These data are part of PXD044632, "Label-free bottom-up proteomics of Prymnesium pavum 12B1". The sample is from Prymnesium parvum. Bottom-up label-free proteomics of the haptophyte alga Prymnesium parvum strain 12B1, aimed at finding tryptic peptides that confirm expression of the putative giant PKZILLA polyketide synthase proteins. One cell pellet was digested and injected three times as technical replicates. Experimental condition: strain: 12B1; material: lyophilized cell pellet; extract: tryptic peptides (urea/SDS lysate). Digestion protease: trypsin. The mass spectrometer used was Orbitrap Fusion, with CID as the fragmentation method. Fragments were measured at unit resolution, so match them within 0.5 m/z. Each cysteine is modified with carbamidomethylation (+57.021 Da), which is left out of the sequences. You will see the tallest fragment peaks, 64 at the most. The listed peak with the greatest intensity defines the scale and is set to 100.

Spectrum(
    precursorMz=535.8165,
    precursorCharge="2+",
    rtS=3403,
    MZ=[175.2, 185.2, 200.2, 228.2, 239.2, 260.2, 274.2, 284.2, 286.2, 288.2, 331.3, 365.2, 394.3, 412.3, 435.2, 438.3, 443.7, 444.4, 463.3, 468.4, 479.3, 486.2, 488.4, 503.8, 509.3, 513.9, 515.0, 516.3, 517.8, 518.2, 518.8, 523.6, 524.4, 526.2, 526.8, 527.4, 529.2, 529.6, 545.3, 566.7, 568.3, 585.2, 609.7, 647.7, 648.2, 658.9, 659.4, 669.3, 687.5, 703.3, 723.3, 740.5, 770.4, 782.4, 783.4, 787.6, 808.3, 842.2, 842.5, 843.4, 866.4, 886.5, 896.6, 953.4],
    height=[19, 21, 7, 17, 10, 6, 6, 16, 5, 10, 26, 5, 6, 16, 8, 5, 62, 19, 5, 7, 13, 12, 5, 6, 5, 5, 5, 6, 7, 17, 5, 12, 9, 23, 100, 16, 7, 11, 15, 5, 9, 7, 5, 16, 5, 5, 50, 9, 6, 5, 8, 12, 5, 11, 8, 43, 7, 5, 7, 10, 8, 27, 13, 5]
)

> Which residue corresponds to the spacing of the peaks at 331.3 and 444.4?
The gap equals 113.1 and corresponds to leucine or isoleucine (L/I), which has a residue mass of 113.1.

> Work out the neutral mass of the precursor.
By the relation M = (m/z − 1.00728) × 2, M is 1069.618 Da.

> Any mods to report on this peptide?
No reportable modification.

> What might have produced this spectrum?
LAVQNTLGVR
Confidence: 99%

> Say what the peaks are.
175.2 → y_1
274.2 → y_2
331.3 → y_3
444.4 → y_4
545.3 → y_5
659.4 → y_6
787.6 → y_7
886.5 → y_8
443.7 → y_8++
479.3 → y_9++
185.2 → b_2
284.2 → b_3
412.3 → b_4
740.5 → b_7
896.6 → b_9
770.4 → y_7-NH3
509.3 → b_5-NH3
526.8 → parent-H2O++

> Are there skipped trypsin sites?
Zero.

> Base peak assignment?
Peak m/z 526.8 -> parent-H2O++: the whole peptide after loss of water.

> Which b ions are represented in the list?
b2, b3, b4, b7 and b9.

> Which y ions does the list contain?
y1, y2, y3, y4, y5, y6, y7, y8 and y9.